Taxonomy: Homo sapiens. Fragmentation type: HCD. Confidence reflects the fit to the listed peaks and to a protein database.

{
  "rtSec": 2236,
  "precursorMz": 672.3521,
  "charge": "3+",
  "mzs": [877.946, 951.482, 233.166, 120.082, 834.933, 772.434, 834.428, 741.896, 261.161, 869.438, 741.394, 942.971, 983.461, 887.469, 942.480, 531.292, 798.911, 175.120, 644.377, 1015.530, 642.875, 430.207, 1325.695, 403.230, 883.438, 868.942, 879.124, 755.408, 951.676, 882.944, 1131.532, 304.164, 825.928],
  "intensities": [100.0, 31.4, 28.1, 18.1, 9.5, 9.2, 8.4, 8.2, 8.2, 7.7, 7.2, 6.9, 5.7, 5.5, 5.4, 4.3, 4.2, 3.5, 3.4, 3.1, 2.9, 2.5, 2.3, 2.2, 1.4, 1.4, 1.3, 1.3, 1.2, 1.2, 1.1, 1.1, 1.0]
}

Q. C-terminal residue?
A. R, that is, arginine.

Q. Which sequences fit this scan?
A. IFSADRPNVQDQLQVER
Certainty: near certain, 99%

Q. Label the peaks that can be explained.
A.
- imm. F, 120.082
- y1, 175.120
- a2, 233.166
- b2, 261.161
- y2, 304.164
- y3, 403.230
- int(SADR), 430.207
- y4, 531.292
- y5, 644.377
- y12++, 741.394
- y12++ 13C, 741.896
- y6-NH3, 755.408
- y6, 772.434
- y13++, 798.911
- y14-NH3++, 825.928
- y14++, 834.428
- y14++ 13C, 834.933
- y15-H2O++, 868.942
- y15++, 877.946
- b8-H2O, 883.438
- y7, 887.469
- y16-H2O++, 942.480
- y16-NH3++, 942.971
- y16++, 951.482
- y8, 1015.530
- y11, 1325.695

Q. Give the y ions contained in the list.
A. y1, y2, y3, y4, y5, y6, y7, y8, y11, y12, y13, y14, y15 and y16.

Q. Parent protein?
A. Oxysterols receptor LXR-alpha (NR1H3, Q13133), residues 364 to 380.

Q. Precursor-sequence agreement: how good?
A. Error +5.6 ppm vs. calculated m/z 672.3483.

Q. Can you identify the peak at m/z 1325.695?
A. It is y11 at m/z 1325.695: the last 11 residues (PNVQDQLQVER), charge 1+.